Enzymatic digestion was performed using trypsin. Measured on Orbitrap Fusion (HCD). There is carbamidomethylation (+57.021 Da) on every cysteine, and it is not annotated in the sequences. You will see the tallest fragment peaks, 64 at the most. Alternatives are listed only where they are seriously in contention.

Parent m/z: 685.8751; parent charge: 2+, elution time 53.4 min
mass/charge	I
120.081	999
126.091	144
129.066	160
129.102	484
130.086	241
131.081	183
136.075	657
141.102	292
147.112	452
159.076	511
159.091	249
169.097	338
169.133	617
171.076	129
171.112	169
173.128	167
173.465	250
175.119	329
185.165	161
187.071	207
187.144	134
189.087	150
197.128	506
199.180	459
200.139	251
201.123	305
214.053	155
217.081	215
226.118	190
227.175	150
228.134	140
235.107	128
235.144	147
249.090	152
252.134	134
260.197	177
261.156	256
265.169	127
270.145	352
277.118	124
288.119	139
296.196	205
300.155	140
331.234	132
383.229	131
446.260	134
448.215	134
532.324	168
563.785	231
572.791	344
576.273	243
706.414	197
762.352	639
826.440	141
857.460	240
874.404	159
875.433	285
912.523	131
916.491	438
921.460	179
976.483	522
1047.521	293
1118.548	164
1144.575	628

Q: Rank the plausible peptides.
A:
* LLPATLWQESGR (very strong, 99%)

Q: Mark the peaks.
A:
175.119: y1
448.215: y4
576.273: y5
762.352: y6
875.433: y7
976.483: y8
1047.521: y9
1144.575: y10
572.791: y10 2+
227.175: b2
563.785: y10-H2O 2+
199.180: a2
252.134: internal PAT-H2O
270.145: internal PAT
383.229: internal LPAT
159.091: immonium W

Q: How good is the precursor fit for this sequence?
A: Since the calculated m/z is 685.8750, the error works out to +0.2 ppm.

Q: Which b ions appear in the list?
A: b2.

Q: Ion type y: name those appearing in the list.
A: y1, y4, y5, y6, y7, y8, y9 and y10.